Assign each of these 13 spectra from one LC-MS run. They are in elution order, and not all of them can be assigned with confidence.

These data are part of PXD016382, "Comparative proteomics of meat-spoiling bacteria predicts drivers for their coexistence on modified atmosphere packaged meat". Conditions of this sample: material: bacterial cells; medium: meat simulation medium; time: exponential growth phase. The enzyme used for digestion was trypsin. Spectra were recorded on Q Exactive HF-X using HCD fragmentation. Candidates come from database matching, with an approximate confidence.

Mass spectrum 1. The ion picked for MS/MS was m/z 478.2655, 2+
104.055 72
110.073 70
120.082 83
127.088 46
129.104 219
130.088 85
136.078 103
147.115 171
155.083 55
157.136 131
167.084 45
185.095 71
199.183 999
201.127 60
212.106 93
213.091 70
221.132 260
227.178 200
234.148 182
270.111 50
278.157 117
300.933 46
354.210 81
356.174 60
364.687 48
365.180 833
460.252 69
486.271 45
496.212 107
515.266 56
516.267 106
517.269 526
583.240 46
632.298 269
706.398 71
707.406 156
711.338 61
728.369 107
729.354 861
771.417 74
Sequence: LIPDGPESK
P(correct): 95%
Calculated monoisotopic mass: 954.5022 Da
Explained intensity: 72%
Bond coverage: 5 of 8
Source protein: DNA mismatch repair protein MutL (mutL, A0A2X0S420)
Position in protein: 330-338
Explained peaks: 147.115: y1, 234.148: y2, 517.269: y5, 632.298: y6, 729.354: y7, 365.180: y7(2+), 227.178: b2, 129.104: y1-H2O, 130.088: y1-NH3, 711.338: y7-H2O, 356.174: y7-H2O(2+), 199.183: a2, 127.088: int. GP-CO, 155.083: int. GP, 185.095: int. PD-CO, 213.091: int. PD, 270.111: int. PDG, 496.212: int. PDGPE, 583.240: int. PDGPES

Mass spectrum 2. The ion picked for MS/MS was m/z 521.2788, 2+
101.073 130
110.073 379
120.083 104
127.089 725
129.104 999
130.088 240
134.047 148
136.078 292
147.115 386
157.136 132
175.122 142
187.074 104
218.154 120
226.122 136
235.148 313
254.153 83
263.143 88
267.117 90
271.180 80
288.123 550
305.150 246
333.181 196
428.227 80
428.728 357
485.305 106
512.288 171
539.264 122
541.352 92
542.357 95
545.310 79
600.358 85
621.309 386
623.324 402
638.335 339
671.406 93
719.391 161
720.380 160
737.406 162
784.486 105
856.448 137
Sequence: unidentified

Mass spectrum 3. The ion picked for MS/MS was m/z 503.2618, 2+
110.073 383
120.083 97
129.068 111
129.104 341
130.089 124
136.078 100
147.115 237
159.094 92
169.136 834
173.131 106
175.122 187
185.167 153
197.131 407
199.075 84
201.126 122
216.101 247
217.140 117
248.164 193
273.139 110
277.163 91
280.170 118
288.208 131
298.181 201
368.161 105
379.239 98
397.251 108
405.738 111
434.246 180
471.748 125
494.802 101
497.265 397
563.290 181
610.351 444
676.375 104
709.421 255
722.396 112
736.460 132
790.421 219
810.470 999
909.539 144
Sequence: unidentified

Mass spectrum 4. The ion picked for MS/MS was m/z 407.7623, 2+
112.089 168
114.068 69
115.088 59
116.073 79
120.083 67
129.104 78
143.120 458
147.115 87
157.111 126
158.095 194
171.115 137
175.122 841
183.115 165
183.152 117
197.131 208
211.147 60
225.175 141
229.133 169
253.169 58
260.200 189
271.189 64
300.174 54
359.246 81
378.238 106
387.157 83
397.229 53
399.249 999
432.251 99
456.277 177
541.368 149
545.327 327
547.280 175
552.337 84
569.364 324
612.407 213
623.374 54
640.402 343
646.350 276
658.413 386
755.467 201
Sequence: not identified

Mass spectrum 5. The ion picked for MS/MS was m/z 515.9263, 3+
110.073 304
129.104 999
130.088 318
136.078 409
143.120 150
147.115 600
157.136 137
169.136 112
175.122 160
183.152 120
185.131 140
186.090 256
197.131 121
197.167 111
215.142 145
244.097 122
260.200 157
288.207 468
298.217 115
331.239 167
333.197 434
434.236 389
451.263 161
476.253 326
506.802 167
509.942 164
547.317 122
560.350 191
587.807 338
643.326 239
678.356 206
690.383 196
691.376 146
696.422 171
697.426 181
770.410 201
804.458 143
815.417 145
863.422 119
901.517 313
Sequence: unassigned

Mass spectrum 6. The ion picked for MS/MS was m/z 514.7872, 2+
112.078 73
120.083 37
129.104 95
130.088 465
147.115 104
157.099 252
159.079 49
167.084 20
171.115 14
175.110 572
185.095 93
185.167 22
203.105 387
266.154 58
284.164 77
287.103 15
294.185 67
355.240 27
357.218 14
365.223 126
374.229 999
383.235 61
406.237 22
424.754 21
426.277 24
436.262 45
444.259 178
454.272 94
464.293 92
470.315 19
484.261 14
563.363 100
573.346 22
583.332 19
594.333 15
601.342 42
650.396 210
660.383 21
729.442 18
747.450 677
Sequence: no peptide assigned

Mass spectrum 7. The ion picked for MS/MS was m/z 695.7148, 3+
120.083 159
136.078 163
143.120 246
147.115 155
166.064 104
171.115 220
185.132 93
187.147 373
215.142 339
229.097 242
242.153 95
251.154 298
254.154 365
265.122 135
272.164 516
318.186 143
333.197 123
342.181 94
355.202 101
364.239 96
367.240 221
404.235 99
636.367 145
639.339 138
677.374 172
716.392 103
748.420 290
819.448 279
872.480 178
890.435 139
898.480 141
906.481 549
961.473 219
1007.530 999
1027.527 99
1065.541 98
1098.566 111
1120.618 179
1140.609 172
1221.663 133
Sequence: NNIAQIYNNYLKPINHR
P(correct): 75%
Alternatives: another sequence or form [25%]
Explained peaks: 636.367: y5, 716.392: y11(2+), 872.480: y14(2+), 229.097: b2, 342.181: b3, 136.078: immonium Y
Probably mixed in: GITITSAATTAAWK/2 at m/z 696.39, with 147.115: y1, 171.115: b2, 272.164: b3, 333.197: y2, 404.235: y3, 677.374: y6, 819.448: y8, 906.481: y9, 1007.530: y10, 1120.618: y11, 1221.663: y12

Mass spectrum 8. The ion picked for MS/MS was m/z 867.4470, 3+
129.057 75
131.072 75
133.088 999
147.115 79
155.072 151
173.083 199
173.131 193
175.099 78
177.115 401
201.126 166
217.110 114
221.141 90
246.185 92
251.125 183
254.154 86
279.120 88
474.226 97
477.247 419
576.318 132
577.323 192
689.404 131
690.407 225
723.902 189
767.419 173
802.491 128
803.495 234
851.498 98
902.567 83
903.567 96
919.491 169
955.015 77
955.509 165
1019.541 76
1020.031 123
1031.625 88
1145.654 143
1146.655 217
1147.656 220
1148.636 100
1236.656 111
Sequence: MFNGLEAPTQGAIHINDVMISDVK
P(correct): 60%
Alternatives: another sequence or form [40%]
Explained peaks: 147.115: y1, 246.185: y2, 919.491: y17(2+), 955.015: y18(2+), 1019.541: y19(2+), 279.120: b2, 251.125: a2, 955.509: y18(2+)+i
Probably mixed in: LSASDIDQVILVGGSTR/2 at m/z 865.98, with 201.126: b2, 474.226: b5, 477.247: y5, 576.318: y6, 689.404: y7, 802.491: y8

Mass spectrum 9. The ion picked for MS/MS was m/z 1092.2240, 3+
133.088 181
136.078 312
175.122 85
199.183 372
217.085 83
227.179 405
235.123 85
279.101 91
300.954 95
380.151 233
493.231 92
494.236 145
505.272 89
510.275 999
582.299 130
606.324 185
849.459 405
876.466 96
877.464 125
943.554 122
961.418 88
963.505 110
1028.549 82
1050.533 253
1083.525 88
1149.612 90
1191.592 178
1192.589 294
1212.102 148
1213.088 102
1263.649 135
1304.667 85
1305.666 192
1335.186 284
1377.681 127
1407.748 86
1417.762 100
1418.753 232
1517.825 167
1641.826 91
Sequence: LLYDTPAGQLDYGIITNYNVSNPEIPHEK
P(correct): 90%
Calculated monoisotopic mass: 3273.6194 Da
Explained intensity: 60%
Bond coverage: 10 of 28
Source protein: Monooxygenase (BTBSAS_90075, A0A1D2KYR8)
Position in protein: 140-168
Explained peaks: 510.275: y4, 849.459: y7, 963.505: y8, 1050.533: y9, 1149.612: y10, 1263.649: y11, 1641.826: y14, 1335.186: y24(2+), 227.179: b2, 505.272: b4, 606.324: b5, 199.183: a2, 217.085: int. DT, 235.123: int. PH, 279.101: int. YD, 380.151: int. YDT, 582.299: int. PAGQLD, 136.078: immonium Y

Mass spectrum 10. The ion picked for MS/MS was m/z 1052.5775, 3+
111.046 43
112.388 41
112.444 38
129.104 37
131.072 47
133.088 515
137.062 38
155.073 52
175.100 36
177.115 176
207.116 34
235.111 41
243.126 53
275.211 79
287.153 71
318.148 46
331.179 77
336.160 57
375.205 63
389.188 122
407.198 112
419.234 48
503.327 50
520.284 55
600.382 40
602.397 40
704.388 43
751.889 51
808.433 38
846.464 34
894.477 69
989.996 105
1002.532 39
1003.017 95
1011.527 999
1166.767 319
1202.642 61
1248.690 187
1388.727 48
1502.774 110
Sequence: not identified

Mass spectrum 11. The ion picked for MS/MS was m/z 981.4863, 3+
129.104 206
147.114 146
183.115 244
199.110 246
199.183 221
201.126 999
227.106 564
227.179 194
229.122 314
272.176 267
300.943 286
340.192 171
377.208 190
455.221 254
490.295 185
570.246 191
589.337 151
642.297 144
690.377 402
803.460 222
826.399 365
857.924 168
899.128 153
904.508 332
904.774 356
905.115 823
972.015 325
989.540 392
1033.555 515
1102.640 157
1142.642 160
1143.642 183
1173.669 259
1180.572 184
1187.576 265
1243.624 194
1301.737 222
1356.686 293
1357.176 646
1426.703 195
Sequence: unassigned

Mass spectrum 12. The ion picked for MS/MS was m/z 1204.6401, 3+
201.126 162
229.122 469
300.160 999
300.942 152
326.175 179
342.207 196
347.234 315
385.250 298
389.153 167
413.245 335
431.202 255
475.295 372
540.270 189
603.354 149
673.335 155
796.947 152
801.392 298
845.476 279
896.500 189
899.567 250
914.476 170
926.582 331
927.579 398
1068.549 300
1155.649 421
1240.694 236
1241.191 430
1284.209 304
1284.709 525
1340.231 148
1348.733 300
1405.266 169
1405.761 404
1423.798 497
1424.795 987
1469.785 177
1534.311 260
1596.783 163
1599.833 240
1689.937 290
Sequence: none found

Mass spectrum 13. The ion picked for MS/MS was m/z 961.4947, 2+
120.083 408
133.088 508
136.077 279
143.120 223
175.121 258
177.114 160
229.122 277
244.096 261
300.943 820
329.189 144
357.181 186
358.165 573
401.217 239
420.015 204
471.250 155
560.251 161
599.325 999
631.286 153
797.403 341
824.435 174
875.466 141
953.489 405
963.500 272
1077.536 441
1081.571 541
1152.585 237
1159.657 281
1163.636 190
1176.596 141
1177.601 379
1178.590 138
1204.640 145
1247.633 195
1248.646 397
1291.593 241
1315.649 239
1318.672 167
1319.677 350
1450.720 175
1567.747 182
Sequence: unknown
Some peaks fit a peptide that may have been co-isolated: IDELMAAVDSYIPTPER/2 at m/z 960.49, with 401.217: y3, 875.466: y7, 1176.596: y10, 1247.633: y11, 1318.672: y12